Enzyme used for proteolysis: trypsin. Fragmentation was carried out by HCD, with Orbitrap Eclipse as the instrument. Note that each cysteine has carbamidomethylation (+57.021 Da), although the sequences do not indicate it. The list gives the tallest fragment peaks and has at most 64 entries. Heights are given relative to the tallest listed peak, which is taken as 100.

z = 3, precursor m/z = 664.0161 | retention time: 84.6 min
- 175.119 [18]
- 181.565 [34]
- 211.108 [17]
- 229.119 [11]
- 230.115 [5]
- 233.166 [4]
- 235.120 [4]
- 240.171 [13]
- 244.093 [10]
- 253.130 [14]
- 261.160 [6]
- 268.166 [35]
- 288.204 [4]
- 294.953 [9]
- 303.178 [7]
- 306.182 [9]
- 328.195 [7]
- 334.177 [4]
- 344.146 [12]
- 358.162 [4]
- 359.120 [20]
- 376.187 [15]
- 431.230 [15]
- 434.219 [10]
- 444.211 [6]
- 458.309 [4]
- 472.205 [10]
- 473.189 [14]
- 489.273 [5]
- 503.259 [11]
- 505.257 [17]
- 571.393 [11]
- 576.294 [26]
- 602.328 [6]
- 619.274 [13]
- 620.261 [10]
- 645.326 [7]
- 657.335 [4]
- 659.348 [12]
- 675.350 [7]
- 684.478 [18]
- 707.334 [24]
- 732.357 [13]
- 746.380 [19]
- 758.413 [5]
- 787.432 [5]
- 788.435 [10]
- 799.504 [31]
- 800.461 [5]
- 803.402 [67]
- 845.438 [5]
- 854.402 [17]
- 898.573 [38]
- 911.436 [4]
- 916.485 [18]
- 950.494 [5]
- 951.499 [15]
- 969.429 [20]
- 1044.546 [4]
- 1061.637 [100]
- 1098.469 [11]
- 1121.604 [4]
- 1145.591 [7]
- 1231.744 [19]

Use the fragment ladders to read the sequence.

The precursor sits at m/z 664.0161 with charge 3+, so the neutral mass is 1989.026 Da.

y fragments, read from the C-terminus, starting with one water and one proton (19.018):
y1 175.119: +156.101 = R
y(n) 503.259: +328.140 = a gap, not read here
y(n) 602.328: +99.069 = V
y(n) 659.348: +57.020 = G
y(n) 746.380: +87.032 = S
y(n) 803.402: +57.022 = G
y(n) 916.485: +113.083 = L/I
y(n) 1044.546: +128.061 = Q
y(n) 1145.591: +101.045 = T
Subtract the last y ion from the whole peptide (MH+): 844.44 = a gap, not read here

The b series goes from the N-terminus, and its starting value is a proton (1.007):
b2 244.093: +243.086 = tentatively D + Q, or E + N, or G + W, order unknown
b3 359.120: +115.027 = D
b4 472.205: +113.085 = L/I
b5 619.274: +147.069 = F
b6 732.357: +113.083 = L/I
b7 845.438: +113.081 = L/I

Combined: <gap 243.086>DLFLLTQLGSGV<gap 328.140>R. These steps give only the mass of each gap. Mass does not tell L from I, so L stands for either.

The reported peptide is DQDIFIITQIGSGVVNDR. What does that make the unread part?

243.086: DQ, 243.086 by calculation
328.140: VND, 328.138 by calculation
Total: 1989.017 Da calculated, 1989.026 Da from the precursor.

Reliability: 99%
Ion assignments: 803.402 is y8; 359.120 is b3; 746.380 is y7; 916.485 is y9; 175.119 is y1; 376.187 is internal DIF; 732.357 is b6; 619.274 is b5; 659.348 is y6; 503.259 is y4; 244.093 is b2; 472.205 is b4; 1145.591 is y11; 602.328 is y5; 444.211 is a4; 845.438 is b7; 489.273 is internal DIFI; 1044.546 is y10